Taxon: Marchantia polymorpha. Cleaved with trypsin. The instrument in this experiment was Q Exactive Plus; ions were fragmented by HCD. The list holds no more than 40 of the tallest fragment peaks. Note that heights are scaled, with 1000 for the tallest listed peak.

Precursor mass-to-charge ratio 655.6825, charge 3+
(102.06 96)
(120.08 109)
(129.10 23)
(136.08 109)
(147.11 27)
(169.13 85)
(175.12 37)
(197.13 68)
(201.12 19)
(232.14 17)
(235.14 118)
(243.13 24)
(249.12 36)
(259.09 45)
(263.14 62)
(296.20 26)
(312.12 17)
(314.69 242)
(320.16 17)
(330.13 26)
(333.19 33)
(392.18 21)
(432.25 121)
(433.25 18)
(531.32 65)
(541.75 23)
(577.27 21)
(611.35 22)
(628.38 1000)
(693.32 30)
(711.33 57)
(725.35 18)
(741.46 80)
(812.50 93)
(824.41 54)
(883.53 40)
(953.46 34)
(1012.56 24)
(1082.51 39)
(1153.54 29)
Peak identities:
| m/z | ion |
|---|---|
| 175.12 | y1 +R |
| 232.14 | y2 +G |
| 333.19 | y3 +T |
| 432.25 | y4 +V |
| 531.32 | y5 +V |
| 628.38 | y6 +P |
| 314.69 | y6^2+ |
| 741.46 | y7 +I |
| 812.50 | y8 +A |
| 883.53 | y9 +A |
| 263.14 | b2 +VY |
| 392.18 | b3 +E |
| 711.33 | b6 +TFA |
| 824.41 | b7 +I |
| 953.46 | b8 +E |
| 1082.51 | b9 +E |
| 1153.54 | b10 +A |
| 611.35 | y6-NH3 |
| 693.32 | b6-H2O |
| 235.14 | a2 |
| 169.13 | PV-CO internal |
| 197.13 | PV internal |
| 201.12 | VT internal |
| 243.13 | IE internal |
| 249.12 | TF internal |
| 259.09 | EE internal |
| 296.20 | PVV internal |
| 312.12 | EEA-H2O internal |
| 320.16 | TFA internal |
| 330.13 | EEA internal |
| 102.06 | immonium E |
| 120.08 | immonium F |
| 136.08 | immonium Y |
Match: VYETFAIEEAAIPVVTGR - 0.99
Formula: C90H141N21O28; Mass error: +0.1 ppm; Explained intensity: 95%; Bond coverage: 14 of 17; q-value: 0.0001; Organism: Marchantia polymorpha